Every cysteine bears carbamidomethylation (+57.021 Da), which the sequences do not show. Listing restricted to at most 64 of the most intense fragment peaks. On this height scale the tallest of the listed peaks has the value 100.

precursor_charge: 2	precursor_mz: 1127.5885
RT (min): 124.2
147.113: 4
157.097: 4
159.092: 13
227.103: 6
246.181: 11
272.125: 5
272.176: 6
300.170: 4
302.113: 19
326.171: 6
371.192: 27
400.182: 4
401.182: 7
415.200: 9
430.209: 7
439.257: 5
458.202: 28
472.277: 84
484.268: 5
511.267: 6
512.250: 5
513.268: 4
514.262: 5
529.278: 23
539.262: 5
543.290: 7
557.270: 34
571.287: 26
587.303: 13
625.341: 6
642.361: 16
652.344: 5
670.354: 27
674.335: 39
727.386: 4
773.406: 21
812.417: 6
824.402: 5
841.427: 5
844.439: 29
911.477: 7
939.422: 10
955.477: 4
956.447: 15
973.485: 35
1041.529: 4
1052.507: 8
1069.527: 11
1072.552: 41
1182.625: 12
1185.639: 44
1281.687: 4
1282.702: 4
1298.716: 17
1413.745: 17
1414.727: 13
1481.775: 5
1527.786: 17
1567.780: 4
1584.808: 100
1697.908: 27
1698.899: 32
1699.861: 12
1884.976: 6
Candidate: VGVDWIGNDIIVEAVSDPEVK (99%)
Mods: none
Molecular formula: C101H160N24O34
Error: +4.2 ppm
Bonds covered: 17 of 20
Neutral mass: 2253.162 Da
Order not fixed by the main ion series: V1-G2, V3-D4, P18-E19
What each peak is: 147.113 y1+ | 157.097 b2+ | 159.092 imm(W) | 227.103 internal PE | 246.181 y2+ | 272.125 internal GVD | 272.176 internal WI-CO | 300.170 internal WI | 302.113 internal DW | 326.171 internal PEV | 371.192 b4+ | 400.182 internal IGND | 401.182 internal VDW | 415.200 internal DWI | 458.202 internal GVDW | 472.277 y4+ | 514.262 internal VDWI | 529.278 a5+ | 539.262 b5-H2O+ | 557.270 b5+ | 587.303 y5+ | 642.361 a6+ | 652.344 b6-H2O+ | 670.354 b6+ | 674.335 y6+ | 727.386 b7+ | 773.406 y7+ | 824.402 b8-NH3+ | 841.427 b8+ | 844.439 y8+ | 939.422 b9-NH3+ | 955.477 y9-H2O+ | 956.447 b9+ | 973.485 y9+ | 1041.529 a10+ | 1052.507 b10-NH3+ | 1069.527 b10+ | 1072.552 y10+ | 1182.625 b11+ | 1185.639 y11+ | 1281.687 b12+ | 1282.702 b12+ M+1 | 1298.716 y12+ | 1413.745 y13+ | 1481.775 b14+ | 1527.786 y14+ | 1567.780 y15-NH3+ | 1584.808 y15+ | 1697.908 y16+ | 1698.899 y16+ M+1

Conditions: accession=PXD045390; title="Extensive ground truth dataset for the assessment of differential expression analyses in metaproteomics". Protease: trypsin. The spectra come from Orbitrap Exploris 480, and fragmentation was by HCD.